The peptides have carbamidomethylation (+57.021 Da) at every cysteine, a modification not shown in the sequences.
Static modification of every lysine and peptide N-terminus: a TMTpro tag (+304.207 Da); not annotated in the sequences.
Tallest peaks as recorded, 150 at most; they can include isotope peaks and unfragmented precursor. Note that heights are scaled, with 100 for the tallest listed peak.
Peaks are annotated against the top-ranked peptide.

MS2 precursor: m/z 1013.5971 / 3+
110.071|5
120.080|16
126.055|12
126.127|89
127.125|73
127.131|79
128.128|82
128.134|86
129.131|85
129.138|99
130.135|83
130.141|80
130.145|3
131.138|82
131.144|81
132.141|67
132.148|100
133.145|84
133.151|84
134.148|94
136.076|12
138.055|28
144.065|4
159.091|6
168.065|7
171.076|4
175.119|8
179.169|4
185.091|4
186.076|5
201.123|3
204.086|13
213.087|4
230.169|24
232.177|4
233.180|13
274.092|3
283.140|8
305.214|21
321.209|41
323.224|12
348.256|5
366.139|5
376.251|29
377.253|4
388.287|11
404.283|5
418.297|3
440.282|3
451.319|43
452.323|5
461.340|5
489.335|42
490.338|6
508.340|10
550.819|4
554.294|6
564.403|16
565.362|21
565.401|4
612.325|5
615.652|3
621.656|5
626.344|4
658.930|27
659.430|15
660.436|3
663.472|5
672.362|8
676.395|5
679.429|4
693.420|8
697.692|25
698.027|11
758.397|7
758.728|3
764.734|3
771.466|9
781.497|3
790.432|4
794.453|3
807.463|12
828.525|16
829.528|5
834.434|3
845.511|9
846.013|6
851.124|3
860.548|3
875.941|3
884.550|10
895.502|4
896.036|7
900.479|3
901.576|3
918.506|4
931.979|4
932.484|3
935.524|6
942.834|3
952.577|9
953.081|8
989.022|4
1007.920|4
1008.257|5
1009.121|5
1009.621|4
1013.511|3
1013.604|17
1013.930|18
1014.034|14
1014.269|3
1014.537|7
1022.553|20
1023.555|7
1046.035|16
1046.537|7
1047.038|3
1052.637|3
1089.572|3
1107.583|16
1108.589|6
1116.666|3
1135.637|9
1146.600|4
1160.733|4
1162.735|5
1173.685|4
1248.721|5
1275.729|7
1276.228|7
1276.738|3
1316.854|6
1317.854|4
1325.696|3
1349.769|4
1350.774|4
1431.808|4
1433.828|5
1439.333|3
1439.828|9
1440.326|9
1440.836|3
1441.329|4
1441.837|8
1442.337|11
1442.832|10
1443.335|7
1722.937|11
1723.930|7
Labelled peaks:
| m/z | ion |
|---|---|
| 120.080 | imm F |
| 126.127 | reporter |
| 127.125 | reporter |
| 127.131 | reporter |
| 128.128 | reporter |
| 128.134 | reporter |
| 129.131 | reporter |
| 129.138 | reporter |
| 130.135 | reporter |
| 130.141 | reporter |
| 130.145 | reporter |
| 131.138 | reporter |
| 131.144 | reporter |
| 132.141 | reporter |
| 132.148 | reporter |
| 133.145 | reporter |
| 133.151 | reporter |
| 134.148 | reporter |
| 201.123 | int LS |
| 283.140 | int PGQ |
| 305.214 | tag ion |
| 348.256 | a1 |
| 376.251 | b1 |
| 377.253 | b1 M+1 |
| 451.319 | y1 |
| 452.323 | y1 M+1 |
| 461.340 | a2 |
| 489.335 | b2 |
| 490.338 | b2 M+1 |
| 508.340 | y2 |
| 565.362 | y3 |
| 658.930 | b7 2+ |
| 659.430 | b7 2+ M+1 |
| 676.395 | y4-NH3 |
| 693.420 | y4 |
| 771.466 | b5 |
| 790.432 | y5-NH3 |
| 807.463 | y5 |
| 828.525 | int PGQLK |
| 829.528 | int PGQLK M+1 |
| 845.511 | b10 2+ |
| 846.013 | b10 2+ M+1 |
| 884.550 | b6 |
| 896.036 | b11 2+ |
| 935.524 | y6 |
| 952.577 | b12 2+ |
| 953.081 | b12 2+ M+1 |
| 1007.920 | precursor-NH3 3+ |
| 1008.257 | precursor-NH3 3+ M+1 |
| 1009.121 | b13 2+ |
| 1009.621 | b13 2+ M+1 |
| 1022.553 | y7 |
| 1023.555 | y7 M+1 |
| 1052.637 | b14 2+ |
| 1116.666 | b15 2+ |
| 1135.637 | y8 |
| 1173.685 | b16 2+ |
| 1248.721 | y9 |
| 1275.729 | y18 2+ |
| 1276.228 | y18 2+ M+1 |
| 1276.738 | y18 2+ M+2 |
| 1316.854 | b7 |
| 1317.854 | b7 M+1 |
| 1349.769 | y10 |
| 1350.774 | y10 M+1 |
| 1722.937 | y13 |
| 1723.930 | y13 M+1 |
Peptide call: ALPGQLKPFETLLSQNQGGK (firm)
Modifications: only the fixed ones | Theoretical neutral mass: 3037.7746 Da | Protein's organism: Homo sapiens | Measured neutral mass: 3037.769 Da

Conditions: Sample species: Homo sapiens. The protease used was trypsin. MS instrument: Orbitrap Exploris 480 | fragmentation: HCD.